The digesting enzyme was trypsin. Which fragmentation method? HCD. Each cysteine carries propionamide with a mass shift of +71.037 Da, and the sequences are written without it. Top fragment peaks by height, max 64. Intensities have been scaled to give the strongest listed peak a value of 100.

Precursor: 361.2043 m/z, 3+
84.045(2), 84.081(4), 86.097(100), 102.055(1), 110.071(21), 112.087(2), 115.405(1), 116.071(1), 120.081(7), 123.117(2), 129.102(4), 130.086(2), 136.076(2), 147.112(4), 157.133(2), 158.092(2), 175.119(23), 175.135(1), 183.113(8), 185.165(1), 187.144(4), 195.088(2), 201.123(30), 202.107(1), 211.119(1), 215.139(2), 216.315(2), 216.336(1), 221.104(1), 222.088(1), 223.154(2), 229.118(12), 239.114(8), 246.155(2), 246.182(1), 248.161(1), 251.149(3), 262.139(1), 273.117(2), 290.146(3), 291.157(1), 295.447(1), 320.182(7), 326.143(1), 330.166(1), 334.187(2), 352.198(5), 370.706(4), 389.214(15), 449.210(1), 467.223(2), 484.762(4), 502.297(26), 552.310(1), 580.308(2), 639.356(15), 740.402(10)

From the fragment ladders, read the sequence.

A neutral mass of 1080.591 Da follows from the precursor at m/z 361.2043 with charge 3+.

Stepping through the y ions from the C-terminus, beginning from water plus a proton (19.018):
y1 175.119: +156.101 = R
y2 290.146: +115.027 = D
y3 389.214: +99.068 = V
y4 502.297: +113.083 = L/I
y5 639.356: +137.059 = H
y6 740.402: +101.046 = T
Step from the last y ion to MH+: 341.20 = an open gap

b series, N-terminal end first, starting from the mass of a proton (1.007):
b2 229.118: +228.111 = a gap consistent with D + L/I, or E + V, or M + P
b? 580.308: +351.190 = an open gap

The complement of y 740.402 lies 113.09 from b 229.118: L/I

Sequence with mass gaps: [228.111]LTHLVDR. I and L are not distinguished.

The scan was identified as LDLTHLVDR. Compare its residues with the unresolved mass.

228.111 = LD (calculated 228.111)
The whole peptide comes to 1080.593 Da, against 1080.591 measured.

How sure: high
Fragment assignments: 86.097 -> imm(L/I) | 201.123 -> a2 | 502.297 -> y4 | 175.119 -> y1 | 110.071 -> imm(H) | 639.356 -> y5 | 389.214 -> y3 | 229.118 -> b2 | 740.402 -> y6 | 239.114 -> int(TH) | 320.182 -> y5^2 | 352.198 -> int(LTH) | 370.706 -> y6^2 | 187.144 -> int(LT-28) | 484.762 -> y8^2 | 290.146 -> y2 | 251.149 -> int(HL) | 112.087 -> imm(R-17) | 158.092 -> y1-17 | 334.187 -> int(LTH-18) | 580.308 -> b5 | 215.139 -> int(LT) | 467.223 -> int(DLTH) | 223.154 -> int(HL-28) | 273.117 -> y2-17 | 330.166 -> int(DLT) | 211.119 -> int(TH-28) | 221.104 -> int(TH-18) | 552.310 -> a5